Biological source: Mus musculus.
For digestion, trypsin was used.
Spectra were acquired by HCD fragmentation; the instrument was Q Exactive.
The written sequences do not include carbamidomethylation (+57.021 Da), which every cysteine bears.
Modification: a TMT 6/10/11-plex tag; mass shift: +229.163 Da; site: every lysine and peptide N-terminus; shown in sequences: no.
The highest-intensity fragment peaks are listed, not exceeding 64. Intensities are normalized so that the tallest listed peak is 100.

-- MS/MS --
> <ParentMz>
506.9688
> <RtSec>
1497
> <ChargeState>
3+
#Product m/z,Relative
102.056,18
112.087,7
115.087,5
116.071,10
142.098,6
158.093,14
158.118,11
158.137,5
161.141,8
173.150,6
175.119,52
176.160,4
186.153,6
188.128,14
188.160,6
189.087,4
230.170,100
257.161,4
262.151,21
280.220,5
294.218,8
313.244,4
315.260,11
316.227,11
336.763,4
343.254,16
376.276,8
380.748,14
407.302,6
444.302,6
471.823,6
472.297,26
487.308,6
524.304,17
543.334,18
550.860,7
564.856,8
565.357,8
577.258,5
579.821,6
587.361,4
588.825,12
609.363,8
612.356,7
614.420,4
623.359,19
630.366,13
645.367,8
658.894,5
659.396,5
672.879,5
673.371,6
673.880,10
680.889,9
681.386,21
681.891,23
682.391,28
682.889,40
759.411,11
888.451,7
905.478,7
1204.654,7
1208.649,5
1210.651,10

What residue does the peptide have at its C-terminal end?
R, arginine.

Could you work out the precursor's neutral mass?
1517.885 Da, which is the difference m/z − 1.00728 multiplied by 3.

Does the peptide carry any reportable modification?
No, nothing to report.

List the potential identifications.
{"LEASEEKVR": "firm"}

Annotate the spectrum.
175.119 y1, 316.227 y3^2, 380.748 y4^2, 524.304 y7^2, 588.825 y8^2, 343.254 b1, 472.297 b2, 543.334 b3, 630.366 b4, 759.411 b5, 888.451 b6, 623.359 b7^2, 158.093 y1-NH3, 257.161 y2-NH3, 614.420 y3-NH3, 579.821 y8-H2O^2, 612.356 b4-H2O, 315.260 a1, 444.302 a2, 102.056 immonium E, 112.087 immonium R-NH3, 230.170 whole tag

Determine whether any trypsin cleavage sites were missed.
1 left uncut: after K7.